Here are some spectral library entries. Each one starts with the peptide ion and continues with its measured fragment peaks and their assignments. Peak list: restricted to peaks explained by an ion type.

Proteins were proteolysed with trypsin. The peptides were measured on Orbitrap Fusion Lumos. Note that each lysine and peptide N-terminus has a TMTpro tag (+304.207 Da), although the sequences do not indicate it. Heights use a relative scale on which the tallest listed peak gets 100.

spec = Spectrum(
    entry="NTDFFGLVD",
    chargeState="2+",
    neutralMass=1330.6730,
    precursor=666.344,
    peakList=[(120.081, 37, "immonium F"), (205.097, 3, "internal FG"), (213.159, 2, "internal LV"), (233.113, 12, "y2"), (267.149, 2, "internal FF-CO"), (270.181, 1, "internal GLV"), (295.143, 2, "internal FF"), (352.164, 3, "internal FFG"), (419.258, 8, "b1"), (520.304, 4, "b2"), (617.323, 2, "b3-H2O"), (635.331, 60, "b3"), (754.404, 9, "a4"), (764.391, 2, "b4-H2O"), (782.399, 75, "b4"), (901.472, 6, "a5"), (911.454, 1, "b5-H2O"), (929.467, 19, "b5"), (958.495, 3, "a6"), (968.480, 2, "b6-H2O"), (986.489, 100, "b6"), (1071.578, 8, "a7"), (1099.571, 10, "b7")]
)
Chance of being right: 0.99

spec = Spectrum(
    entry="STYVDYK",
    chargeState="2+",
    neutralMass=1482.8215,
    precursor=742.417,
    peakList=[(305.214, 17, "whole tag"), (364.251, 5, "a1"), (392.246, 27, "b1"), (451.320, 28, "y1"), (465.298, 3, "a2"), (475.283, 4, "b2-H2O"), (493.293, 17, "b2"), (614.382, 76, "y2"), (628.361, 11, "a3"), (638.344, 8, "b3-H2O"), (656.357, 38, "b3"), (712.381, 3, "y3-NH3"), (727.431, 10, "a4"), (729.409, 41, "y3"), (733.409, 8, "parent-H2O^2"), (755.425, 35, "b4"), (828.478, 20, "y4"), (852.440, 2, "b5-H2O"), (870.451, 100, "b5"), (991.540, 13, "y5"), (1005.515, 5, "a6"), (1033.513, 19, "b6"), (1092.596, 12, "y6")]
)
Chance of being right: 0.99

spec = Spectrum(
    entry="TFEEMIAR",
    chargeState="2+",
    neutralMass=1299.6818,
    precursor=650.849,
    peakList=[(175.119, 93, "y1"), (229.129, 16, "y2-NH3"), (246.156, 11, "y2"), (305.215, 9, "whole tag"), (359.240, 11, "y3"), (406.160, 14, "internal FEE"), (406.263, 16, "b1"), (490.279, 63, "y4"), (553.331, 10, "b2"), (619.322, 52, "y5"), (641.845, 19, "parent-H2O^2"), (682.374, 36, "b3"), (783.422, 11, "a4"), (811.417, 100, "b4"), (895.430, 30, "y7"), (914.461, 11, "a5"), (942.457, 83, "b5"), (1055.539, 23, "b6")]
)
Chance of being right: 0.99

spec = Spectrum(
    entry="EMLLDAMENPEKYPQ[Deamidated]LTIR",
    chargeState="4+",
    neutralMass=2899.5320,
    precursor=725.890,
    peakList=[(175.119, 5, "y1"), (229.118, 18, "internal LD"), (261.091, 10, "internal ME"), (305.213, 11, "whole tag"), (342.202, 9, "internal LLD"), (364.718, 8, "y6^2"), (434.258, 33, "b1"), (502.333, 13, "y4"), (565.296, 81, "b2"), (650.386, 8, "a3"), (659.405, 11, "internal PEK"), (662.404, 10, "y8^2"), (662.902, 14, "y8^2 isotope"), (678.380, 100, "b3"), (728.428, 52, "y6"), (775.450, 45, "y10^2"), (791.466, 9, "b4"), (832.464, 23, "y11^2"), (832.970, 36, "y11^2 isotope"), (891.494, 14, "y7"), (896.996, 11, "y12^2"), (897.491, 21, "y12^2 isotope"), (906.489, 45, "b5"), (977.528, 45, "b6")]
)
Chance of being right: 0.98

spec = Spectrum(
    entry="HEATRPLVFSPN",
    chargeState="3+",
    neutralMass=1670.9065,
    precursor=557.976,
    peakList=[(213.086, 25, "y2-NH3"), (230.113, 100, "y2"), (286.161, 5, "b2^2"), (305.213, 19, "whole tag"), (310.212, 4, "internal PLV"), (317.146, 12, "y3"), (321.680, 4, "b3^2"), (441.740, 13, "b5-NH3^2"), (442.273, 11, "b1"), (450.254, 13, "b5^2"), (490.270, 5, "b6-NH3^2"), (546.810, 15, "b7-NH3^2"), (555.321, 31, "b7^2"), (604.856, 67, "b8^2"), (678.390, 60, "b9^2"), (712.901, 42, "b10-H2O^2"), (721.905, 34, "b10^2")]
)
Chance of being right: 0.99